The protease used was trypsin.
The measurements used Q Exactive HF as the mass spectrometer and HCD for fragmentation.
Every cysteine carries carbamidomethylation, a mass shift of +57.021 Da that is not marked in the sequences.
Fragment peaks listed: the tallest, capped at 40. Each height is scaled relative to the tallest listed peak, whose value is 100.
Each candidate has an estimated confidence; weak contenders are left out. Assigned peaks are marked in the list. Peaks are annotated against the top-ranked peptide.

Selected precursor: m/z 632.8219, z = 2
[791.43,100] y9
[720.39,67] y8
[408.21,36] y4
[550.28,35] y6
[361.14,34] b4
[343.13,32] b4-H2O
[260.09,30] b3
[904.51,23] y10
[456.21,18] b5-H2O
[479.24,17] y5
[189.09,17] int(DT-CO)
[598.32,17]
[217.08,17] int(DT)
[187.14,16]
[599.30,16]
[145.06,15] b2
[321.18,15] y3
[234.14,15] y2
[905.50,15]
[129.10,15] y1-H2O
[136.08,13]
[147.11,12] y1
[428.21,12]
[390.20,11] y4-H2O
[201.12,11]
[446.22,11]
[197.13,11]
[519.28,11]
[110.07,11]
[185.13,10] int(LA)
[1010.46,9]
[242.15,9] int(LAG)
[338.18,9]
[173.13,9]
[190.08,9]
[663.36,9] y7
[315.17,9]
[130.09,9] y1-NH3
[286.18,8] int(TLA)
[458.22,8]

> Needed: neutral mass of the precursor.
Evaluating 2 × (m/z − 1.00728) gives 1263.629 Da.

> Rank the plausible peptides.
SGDTLAGIAASSSK
Confidence: high

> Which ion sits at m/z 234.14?
The m/z 234.14 peak is y2, meaning the last 2 residues (SK), charge 1+.

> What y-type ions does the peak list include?
y1, y2, y3, y4, y5, y6, y7, y8, y9 and y10.